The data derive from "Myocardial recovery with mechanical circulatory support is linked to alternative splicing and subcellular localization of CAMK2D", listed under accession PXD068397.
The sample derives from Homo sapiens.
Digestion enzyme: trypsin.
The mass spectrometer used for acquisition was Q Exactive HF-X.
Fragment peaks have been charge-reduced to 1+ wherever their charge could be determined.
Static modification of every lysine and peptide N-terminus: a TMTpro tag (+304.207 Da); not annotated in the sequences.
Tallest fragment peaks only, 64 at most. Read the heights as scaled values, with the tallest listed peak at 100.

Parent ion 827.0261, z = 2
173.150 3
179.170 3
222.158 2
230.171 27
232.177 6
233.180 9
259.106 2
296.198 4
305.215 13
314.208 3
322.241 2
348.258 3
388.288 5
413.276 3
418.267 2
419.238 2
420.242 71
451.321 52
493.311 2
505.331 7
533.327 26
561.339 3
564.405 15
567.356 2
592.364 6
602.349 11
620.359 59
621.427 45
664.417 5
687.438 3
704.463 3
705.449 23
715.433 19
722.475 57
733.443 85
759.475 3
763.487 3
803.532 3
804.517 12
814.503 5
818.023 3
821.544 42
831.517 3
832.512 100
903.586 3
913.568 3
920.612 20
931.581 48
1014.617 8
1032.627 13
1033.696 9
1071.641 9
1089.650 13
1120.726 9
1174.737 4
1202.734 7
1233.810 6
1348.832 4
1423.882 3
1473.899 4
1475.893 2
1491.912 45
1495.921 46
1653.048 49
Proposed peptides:
* DLSLVVTGLK	99%
Modifications: only the fixed ones
Elemental formula: C63[13C]14H135N13[15N]4O21
Calculated mass: 1652.0370 Da
Precursor error: +0.4 ppm
Protein: Titin (TTN, Q8WZ42)
Protein positions: 19782-19791
Stretches of unproven order: none
Ion assignments: int. LSL-H2O 296.198, whole tag 305.215, int. LSL 314.208, int. LSLV 413.276, b(1) 420.242, y(1) 451.321, a(2) 505.331, b(2) 533.327, y(2) 564.405, a(3) 592.364, b(3)-H2O 602.349, b(3) 620.359, y(3) 621.427, y(4)-H2O 704.463, y(4)-NH3 705.449, b(4)-H2O 715.433, y(4) 722.475, b(4) 733.443, y(5)-H2O 803.532, y(5)-NH3 804.517, b(5)-H2O 814.503, parent-H2O++ 818.023, y(5) 821.544, b(5) 832.512, y(6)-NH3 903.586, b(6)-H2O 913.568, y(6) 920.612, b(6) 931.581, b(7)-H2O 1014.617, b(7) 1032.627, y(7) 1033.696, b(8)-H2O 1071.641, b(8) 1089.650, y(8) 1120.726, a(9) 1174.737, b(9) 1202.734, y(9) 1233.810, parent 1653.048